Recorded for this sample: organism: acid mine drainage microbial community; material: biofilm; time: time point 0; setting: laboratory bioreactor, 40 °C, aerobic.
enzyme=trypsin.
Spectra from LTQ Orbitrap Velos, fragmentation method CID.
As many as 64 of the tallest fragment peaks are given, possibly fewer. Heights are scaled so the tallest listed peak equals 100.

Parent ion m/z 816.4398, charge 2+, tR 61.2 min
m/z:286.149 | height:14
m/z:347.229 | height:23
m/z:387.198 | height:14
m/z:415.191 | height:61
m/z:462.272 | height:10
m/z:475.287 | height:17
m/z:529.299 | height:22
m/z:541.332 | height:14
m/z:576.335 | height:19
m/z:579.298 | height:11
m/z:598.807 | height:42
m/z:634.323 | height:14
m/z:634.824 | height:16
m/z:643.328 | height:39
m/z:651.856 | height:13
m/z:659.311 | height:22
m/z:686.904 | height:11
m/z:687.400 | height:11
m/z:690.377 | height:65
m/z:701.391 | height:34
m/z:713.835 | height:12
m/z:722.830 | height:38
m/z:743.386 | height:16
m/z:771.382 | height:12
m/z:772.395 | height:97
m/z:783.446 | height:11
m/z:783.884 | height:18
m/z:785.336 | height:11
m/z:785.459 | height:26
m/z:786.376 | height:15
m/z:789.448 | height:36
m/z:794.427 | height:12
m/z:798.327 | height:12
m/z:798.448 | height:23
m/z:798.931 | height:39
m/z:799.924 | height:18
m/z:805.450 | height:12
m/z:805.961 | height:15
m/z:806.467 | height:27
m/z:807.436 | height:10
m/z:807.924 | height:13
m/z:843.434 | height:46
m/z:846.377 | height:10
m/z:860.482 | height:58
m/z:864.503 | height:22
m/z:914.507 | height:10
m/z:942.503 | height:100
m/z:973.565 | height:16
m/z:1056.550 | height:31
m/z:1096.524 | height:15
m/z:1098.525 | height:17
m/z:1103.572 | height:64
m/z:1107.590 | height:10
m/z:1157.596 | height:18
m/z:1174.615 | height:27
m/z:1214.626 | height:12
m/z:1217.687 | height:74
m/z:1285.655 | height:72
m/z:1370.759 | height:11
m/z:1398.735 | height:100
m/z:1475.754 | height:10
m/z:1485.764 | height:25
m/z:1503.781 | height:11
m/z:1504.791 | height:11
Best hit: REEPFIAVNTGAISK
Confidence: 0.99
Modified residues: none
Chemical formula: C72H118N20O23
Calculated mass: 1630.8679 Da
Intensity explained: 64%
Bonds covered: 13 of 14
Order taken from the database: P4-F5
Marked peaks: 347.229 -> y3, 475.287 -> y5, 576.335 -> y6, 690.377 -> y7, 789.448 -> y8, 860.482 -> y9, 973.565 -> y10, 1217.687 -> y12, 1475.754 -> y14, 286.149 -> b2, 415.191 -> b3, 659.311 -> b5, 772.395 -> b6, 843.434 -> b7, 942.503 -> b8, 1056.550 -> b9, 1157.596 -> b10, 579.298 -> b10++, 1214.626 -> b11, 1285.655 -> b12, 643.328 -> b12++, 1398.735 -> b13, 1485.764 -> b14, 743.386 -> b14++, 598.807 -> b11-H2O++, 634.323 -> b12-H2O++, 634.824 -> b12-NH3++, 387.198 -> a3, 914.507 -> a8, 807.436 -> prec-H2O++, 807.924 -> prec-NH3++